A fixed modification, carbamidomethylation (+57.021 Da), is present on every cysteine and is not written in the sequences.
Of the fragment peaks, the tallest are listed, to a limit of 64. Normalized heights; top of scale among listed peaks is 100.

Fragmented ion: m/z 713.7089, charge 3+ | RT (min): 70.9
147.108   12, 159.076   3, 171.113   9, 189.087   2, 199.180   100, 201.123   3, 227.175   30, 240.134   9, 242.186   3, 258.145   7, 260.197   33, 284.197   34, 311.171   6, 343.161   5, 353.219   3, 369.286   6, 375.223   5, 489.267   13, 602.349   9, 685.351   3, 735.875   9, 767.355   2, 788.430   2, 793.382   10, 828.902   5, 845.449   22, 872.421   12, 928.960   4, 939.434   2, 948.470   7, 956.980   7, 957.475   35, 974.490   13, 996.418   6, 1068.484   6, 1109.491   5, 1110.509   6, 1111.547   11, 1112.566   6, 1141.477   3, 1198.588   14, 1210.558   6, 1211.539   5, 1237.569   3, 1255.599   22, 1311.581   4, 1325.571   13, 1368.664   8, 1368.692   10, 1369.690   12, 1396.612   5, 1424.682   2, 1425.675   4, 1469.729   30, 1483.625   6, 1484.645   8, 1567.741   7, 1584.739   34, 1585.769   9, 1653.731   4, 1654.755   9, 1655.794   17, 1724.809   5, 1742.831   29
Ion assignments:
ion	m/z
y2 +IK	260.197
y3 +D	375.223
y4 +N	489.267
y5 +I	602.349
y6 +W	788.430
y7 +G	845.449
y8 +E	974.490
y9 +H	1111.547
y10 +S	1198.588
y11 +G	1255.599
y12 +L	1368.692
y13 +T	1469.729
y14 +N(deam)	1584.739
y15 +A	1655.794
y16 +S	1742.831
y18++ +GL	956.980
b2 +LI	227.175
b3 +G	284.197
y2-H2O	242.186
y8-NH3	957.475
y14-NH3	1567.741
y16-H2O	1724.809
y18-NH3++	948.470
a2	199.180
internal SA	159.076
internal IG	171.113
internal LS	201.123
internal GLS-H2O	240.134
internal GLS	258.145
internal IND	343.161
y12 iso1	1369.690
Leading candidate: LIGLSAN(deam)TLGSHEGWINDIK
Confidence: fairly confident
Mods: deamidation on N7; Molecular formula: C95H151N25O31; Monoisotopic mass: 2138.1008 Da; Precursor error: +1.9 ppm; From protein: Thioredoxin domain-containing protein (SMACR_07435, A0A8S8ZLW2); Position in protein: 73-92; Residues the ladder does not order: I19-K20

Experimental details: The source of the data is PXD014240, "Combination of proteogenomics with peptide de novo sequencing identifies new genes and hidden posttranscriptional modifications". The sample derives from Sordaria macrospora. Experimental condition: strain: R19027 (wild type); genotype: wild type; genome: PRJNA391581; material: mycelium; time: 7 days; medium: BMM liquid medium; method: trypsin digestion, pH 8. Protein digestion was performed with trypsin.